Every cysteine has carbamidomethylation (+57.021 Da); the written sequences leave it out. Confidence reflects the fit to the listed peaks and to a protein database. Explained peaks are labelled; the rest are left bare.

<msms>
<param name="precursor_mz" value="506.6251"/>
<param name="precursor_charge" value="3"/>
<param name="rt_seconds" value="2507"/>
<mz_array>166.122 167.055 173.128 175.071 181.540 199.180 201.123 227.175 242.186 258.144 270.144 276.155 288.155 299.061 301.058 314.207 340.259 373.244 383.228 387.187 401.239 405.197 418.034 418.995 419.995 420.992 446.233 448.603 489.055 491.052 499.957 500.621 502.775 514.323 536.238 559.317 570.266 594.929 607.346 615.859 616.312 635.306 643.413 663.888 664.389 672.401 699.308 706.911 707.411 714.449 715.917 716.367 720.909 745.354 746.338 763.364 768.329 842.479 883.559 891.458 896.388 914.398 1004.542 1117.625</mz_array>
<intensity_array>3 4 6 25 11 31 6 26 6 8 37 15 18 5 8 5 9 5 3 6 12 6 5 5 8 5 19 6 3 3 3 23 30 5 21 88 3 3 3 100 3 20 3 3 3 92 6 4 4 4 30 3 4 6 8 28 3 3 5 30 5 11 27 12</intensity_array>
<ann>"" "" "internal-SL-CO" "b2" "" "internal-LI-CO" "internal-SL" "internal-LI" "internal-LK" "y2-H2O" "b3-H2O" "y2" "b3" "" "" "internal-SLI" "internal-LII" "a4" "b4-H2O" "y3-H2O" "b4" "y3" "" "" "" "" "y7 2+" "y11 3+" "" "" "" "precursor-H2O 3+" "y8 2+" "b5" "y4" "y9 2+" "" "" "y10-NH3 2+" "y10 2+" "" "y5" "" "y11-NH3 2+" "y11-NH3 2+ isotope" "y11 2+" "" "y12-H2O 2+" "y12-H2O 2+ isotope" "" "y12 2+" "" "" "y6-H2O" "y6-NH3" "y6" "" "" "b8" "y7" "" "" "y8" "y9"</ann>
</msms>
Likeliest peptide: SSLIILKQVMEEK - secure, 99%
Modified residues: none
Explained intensity: 87%
Backbone bonds with an ion: 11 of 12
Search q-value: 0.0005
Protein match: Proteasome subunit alpha type-5 (PSMA5, P28066)
Residues: 197-209
Protein's organism: Homo sapiens
Neutral mass: 1516.853 Da
Order not fixed by the main ion series: E12-K13

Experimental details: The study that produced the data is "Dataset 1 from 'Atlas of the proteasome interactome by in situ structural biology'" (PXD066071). The specimen is from Homo sapiens. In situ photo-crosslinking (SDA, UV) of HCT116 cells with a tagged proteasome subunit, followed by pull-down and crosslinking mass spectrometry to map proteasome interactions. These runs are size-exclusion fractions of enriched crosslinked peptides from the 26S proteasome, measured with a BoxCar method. Sample conditions: treatment: in situ SDA crosslinking with UV; fraction: SEC fraction 8. Proteins were cut into peptides with trypsin. The data come from Orbitrap Eclipse.